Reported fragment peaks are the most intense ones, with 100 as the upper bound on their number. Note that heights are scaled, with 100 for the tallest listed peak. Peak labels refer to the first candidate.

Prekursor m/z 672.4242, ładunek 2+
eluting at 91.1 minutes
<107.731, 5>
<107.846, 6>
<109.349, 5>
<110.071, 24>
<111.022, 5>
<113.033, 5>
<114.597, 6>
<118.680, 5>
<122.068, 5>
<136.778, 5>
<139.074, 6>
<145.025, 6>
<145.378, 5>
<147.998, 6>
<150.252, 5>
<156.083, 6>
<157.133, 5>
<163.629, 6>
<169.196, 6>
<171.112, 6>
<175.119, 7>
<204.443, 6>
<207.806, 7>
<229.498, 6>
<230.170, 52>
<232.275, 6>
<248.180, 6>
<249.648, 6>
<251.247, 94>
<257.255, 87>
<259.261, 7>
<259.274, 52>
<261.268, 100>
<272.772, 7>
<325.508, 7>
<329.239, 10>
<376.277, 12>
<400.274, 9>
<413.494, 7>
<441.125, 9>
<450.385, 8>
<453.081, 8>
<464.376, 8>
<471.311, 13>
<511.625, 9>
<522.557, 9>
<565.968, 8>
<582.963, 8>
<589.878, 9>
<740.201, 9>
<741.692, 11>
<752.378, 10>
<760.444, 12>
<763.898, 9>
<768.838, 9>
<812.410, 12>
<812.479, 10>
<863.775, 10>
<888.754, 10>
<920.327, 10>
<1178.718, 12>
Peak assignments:
m/z 230.170: cleaved tag
m/z 329.239: b1
m/z 376.277: y1
m/z 400.274: b2
m/z 471.311: b3
m/z 760.444: y5
m/z 812.479: b6
Proposed peptide: [TMT6plex]-VAAINNVGK[TMT6plex]
Match probability: 0.90
Modifications: a TMT 6/10/11-plex tag on the N-terminus and a TMT 6/10/11-plex tag on K9; Monoisotopic mass: 1342.8338 Da; Precursor error: +0.0 ppm; Matched intensity: 14%; Bond coverage: 6 of 8; Order not shown by the fragments: V7-G8

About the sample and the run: Taxonomy: Mytilus galloprovincialis. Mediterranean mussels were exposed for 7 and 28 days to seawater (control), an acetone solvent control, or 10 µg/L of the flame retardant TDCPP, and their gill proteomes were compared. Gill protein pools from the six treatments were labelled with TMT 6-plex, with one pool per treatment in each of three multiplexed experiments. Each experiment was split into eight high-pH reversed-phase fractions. The protein sample was treated with trypsin for digestion. Measured on LTQ Orbitrap Elite.